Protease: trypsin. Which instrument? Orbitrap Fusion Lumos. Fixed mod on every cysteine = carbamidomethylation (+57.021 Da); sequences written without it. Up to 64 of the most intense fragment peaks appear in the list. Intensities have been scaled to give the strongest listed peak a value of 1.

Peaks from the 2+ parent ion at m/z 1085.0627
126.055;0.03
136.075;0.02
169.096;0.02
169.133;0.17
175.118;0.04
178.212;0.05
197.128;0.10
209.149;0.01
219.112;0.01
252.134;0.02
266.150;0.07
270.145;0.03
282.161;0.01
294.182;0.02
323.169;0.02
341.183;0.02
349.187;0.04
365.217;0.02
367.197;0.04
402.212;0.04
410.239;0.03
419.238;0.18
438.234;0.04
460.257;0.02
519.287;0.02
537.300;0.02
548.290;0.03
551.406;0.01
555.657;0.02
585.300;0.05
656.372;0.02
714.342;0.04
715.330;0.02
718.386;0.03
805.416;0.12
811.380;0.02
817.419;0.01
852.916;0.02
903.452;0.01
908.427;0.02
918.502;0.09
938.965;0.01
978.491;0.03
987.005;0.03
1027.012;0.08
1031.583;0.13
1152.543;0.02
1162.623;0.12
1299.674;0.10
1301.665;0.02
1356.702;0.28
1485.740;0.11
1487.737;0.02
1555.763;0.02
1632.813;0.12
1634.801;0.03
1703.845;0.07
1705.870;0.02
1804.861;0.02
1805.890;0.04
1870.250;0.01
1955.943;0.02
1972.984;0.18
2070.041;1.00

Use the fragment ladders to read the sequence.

Precursor (2+) at m/z 1085.0627: neutral mass 2168.111 Da.

y-ion series, C-terminus onward, starting at 19.018 (water plus a proton):
y1 175.118: +156.100 = R
y3 419.238: +244.120 = maybe F + P, or L/I + M; order not shown
y ion 718.386: +299.148 = maybe L/I + W; order not shown
y ion 805.416: +87.030 = S
y ion 918.502: +113.086 = L/I
y ion 1031.583: +113.081 = L/I
y ion 1162.623: +131.040 = M
y ion 1299.674: +137.051 = H
y ion 1356.702: +57.028 = G
y ion 1485.740: +129.038 = E
y ion 1632.813: +147.073 = F
y ion 1703.845: +71.032 = A
y ion 1972.984: +269.139 = a stretch of undetermined residues
y ion 2070.041: +97.057 = P
How far from the last y ion to MH+? 99.08 = V

b series, reading in from the N-terminus, initial value a proton (1.007):
b2 197.128: +196.121 = maybe P + V; order not shown
b3 294.182: +97.054 = P
b4 365.217: +71.035 = A
b6 537.300: +172.083 = maybe A + T; order not shown

The complement of y 1703.845 lies 101.06 from b 365.217: T

These steps get as far as VPPATAFEGHMLLS<gap 299.148><gap 244.120>R, leaving the gaps open. Read L as L or I.

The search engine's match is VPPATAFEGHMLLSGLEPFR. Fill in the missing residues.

The gap of 299.148 is GLE, calculated 299.148.
The gap of 244.120 is PF, calculated 244.121.
The whole peptide comes to 2168.109 Da, against 2168.111 measured.

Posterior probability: 0.99
Matched peaks:
y1 +R	175.118
y3 +PF	419.238
y6 +GLE	718.386
y7 +S	805.416
y8 +L	918.502
y9 +L	1031.583
y10 +M	1162.623
y11 +H	1299.674
y12 +G	1356.702
y13 +E	1485.740
y14 +F	1632.813
y15 +A	1703.845
y18 +PAT	1972.984
y18^2	987.005
y19 +P	2070.041
b2 +VP	197.128
b3 +P	294.182
b4 +A	365.217
b6 +TA	537.300
y3-NH3	402.212
y18-NH3	1955.943
y18-NH3^2	978.491
y19-NH3^2	1027.012
b6-H2O	519.287
a2	169.133
int PA	169.096
int AF	219.112
int PAT-H2O	252.134
int PPA	266.150
int PAT	270.145
int PPAT	367.197
int PPATA	438.234
int PPATAF	585.300